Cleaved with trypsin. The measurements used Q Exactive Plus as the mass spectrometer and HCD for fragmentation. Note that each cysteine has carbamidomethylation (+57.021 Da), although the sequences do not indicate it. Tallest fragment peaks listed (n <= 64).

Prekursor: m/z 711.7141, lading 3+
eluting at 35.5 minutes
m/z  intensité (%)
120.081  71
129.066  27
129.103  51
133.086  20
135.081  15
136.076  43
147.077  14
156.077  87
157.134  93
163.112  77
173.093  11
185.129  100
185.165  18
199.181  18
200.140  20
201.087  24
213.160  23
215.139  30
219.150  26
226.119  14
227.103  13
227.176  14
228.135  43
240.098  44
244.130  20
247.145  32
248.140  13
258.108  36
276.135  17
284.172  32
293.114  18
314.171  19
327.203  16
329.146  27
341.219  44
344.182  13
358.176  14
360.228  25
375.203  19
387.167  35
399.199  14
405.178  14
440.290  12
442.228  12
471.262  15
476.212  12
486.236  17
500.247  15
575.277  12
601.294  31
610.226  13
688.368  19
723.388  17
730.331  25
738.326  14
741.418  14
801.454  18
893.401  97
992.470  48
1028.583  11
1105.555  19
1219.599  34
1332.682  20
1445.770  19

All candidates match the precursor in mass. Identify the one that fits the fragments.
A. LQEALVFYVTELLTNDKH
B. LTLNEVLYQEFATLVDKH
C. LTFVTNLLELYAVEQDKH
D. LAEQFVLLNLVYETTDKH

D
In terms of matched b and y ions, the counts are 6 for A, 4 for B, 4 for C and 19 for D.

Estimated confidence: 99%
Fragment annotation: 185.129 [b2], 893.401 [y7], 157.134 [a2], 156.077 [y1], 120.081 [imm. F], 992.470 [y8], 240.098 [int EQ-H2O], 341.219 [int LLN], 136.076 [imm. Y], 228.135 [int LN], 258.108 [int EQ], 387.167 [int EQF-H2O], 1219.599 [y10], 284.172 [y2], 247.145 [int FV], 601.294 [y5], 329.146 [int AEQ], 219.150 [int FV-CO], 730.331 [y6], 360.228 [int FVL], 201.087 [int AE], 213.160 [int VL], 1332.682 [y11], 244.130 [int DK], 200.140 [int LN-CO], 314.171 [b3], 1445.770 [y12], 688.368 [b6], 375.203 [int QFV], 1105.555 [y9], 185.165 [int VL-CO], 801.454 [b7], 293.114 [int YE], 199.181 [int LL-CO], 276.135 [int QF], 723.388 [y12++], 327.203 [int NLV], 500.247 [y4], 227.176 [int LL], 405.178 [int EQF], 399.199 [y3], 248.140 [int QF-CO], 476.212 [int AEQF], 440.290 [int VLLN], 442.228 [b4], 173.093 [int AE-CO], 1028.583 [b9]